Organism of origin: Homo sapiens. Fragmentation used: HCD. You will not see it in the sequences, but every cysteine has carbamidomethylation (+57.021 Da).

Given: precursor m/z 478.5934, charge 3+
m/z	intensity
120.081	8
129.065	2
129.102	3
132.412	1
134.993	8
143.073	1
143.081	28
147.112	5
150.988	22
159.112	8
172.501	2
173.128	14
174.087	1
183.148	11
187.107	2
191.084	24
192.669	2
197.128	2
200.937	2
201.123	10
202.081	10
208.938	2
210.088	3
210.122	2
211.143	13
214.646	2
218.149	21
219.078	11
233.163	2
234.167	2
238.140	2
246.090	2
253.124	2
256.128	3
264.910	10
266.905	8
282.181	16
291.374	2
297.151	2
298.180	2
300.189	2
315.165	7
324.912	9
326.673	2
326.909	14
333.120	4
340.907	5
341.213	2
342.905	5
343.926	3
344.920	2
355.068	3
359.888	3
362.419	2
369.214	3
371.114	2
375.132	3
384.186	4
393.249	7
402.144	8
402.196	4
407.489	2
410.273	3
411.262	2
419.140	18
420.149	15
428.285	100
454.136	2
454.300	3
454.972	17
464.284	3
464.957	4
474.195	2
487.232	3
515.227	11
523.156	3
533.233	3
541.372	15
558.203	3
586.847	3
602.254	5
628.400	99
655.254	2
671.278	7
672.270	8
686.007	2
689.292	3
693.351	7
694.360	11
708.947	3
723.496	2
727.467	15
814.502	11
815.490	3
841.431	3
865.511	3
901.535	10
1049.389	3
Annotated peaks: 147.112 is y1+ +K, 218.149 is y2+ +A, 428.285 is y4+ +PL, 214.646 is y4++, 541.372 is y5+ +L, 628.400 is y6+ +S, 727.467 is y7+ +V, 814.502 is y8+ +S, 901.535 is y9+ +S, 219.078 is b2+ +SM, 333.120 is b3+ +N, 420.149 is b4+ +S, 533.233 is b5+ +L, 129.102 is y1-H2O+, 201.123 is y2-NH3+, 410.273 is y4-H2O+, 411.262 is y4-NH3+, 402.144 is b4-H2O+, 515.227 is b5-H2O+, 602.254 is b6-H2O+, 689.292 is b7-H2O+, 191.084 is a2+, 159.112 is internal SV-CO, 174.087 is internal NS-CO, 183.148 is internal LP-CO, 187.107 is internal SV, 202.081 is internal NS, 211.143 is internal LP, 246.090 is internal MN, 282.181 is internal PLA, 300.189 is internal VSL, 315.165 is internal NSL, 402.196 is internal NSLS
What it could be:
1) SMNSLSSVSLPLAK, probability 99%
Modified residues: none
Monoisotopic mass: 1432.7596 Da
Protein match: Peroxisomal biogenesis factor 3 (PEX3, P56589)
Taxon: Homo sapiens
Neutral mass: 1432.758 Da